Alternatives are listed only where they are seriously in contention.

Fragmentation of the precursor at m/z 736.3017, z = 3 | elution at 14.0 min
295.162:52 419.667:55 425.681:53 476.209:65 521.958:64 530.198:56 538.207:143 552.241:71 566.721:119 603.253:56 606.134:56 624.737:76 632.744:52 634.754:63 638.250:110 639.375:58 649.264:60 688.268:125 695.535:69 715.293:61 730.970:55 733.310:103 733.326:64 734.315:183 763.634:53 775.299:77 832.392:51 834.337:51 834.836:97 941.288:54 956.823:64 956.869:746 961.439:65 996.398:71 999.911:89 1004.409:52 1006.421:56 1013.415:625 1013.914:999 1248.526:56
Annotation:
295.162 → y2 +LY
733.310 → y6
832.392 → y7 +V
603.253 → b5
775.299 → b7 +DG
538.207 → b10^2 +GQD
566.721 → b11^2 +G
688.268 → b13^2 +DQ
834.836 → b16^2 +VGH
956.869 → b18^2 +ED
1013.415 → b19^2 +L
715.293 → y6-18
1004.409 → b19-18^2
1013.914 → b19^2 iso1
Candidate: MARDEDGGQDGDQVGHEDLY
P(correct): 0.90
Not ruled out: nothing close
PTMs: none | Chemical formula: C88H131N27O38S | Calculated monoisotopic mass: 2205.8869 Da | Intensity explained: 65% | Bonds covered: 9 of 19 | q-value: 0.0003 | Source protein: Proenkephalin-B (Pdyn, O35417) | Taxon: Mus musculus | Measured neutral mass: 2205.883 Da | Order taken from the database: M1-E5, D6-G7, G8-D10, D12-Q13, G15-H16, E17-D18

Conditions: Biological source: Mus musculus. Sample conditions: material: hippocampus; extract: endogenous peptide extract. The peptides were not produced by a protease digestion step. The spectra were recorded on timsTOF HT.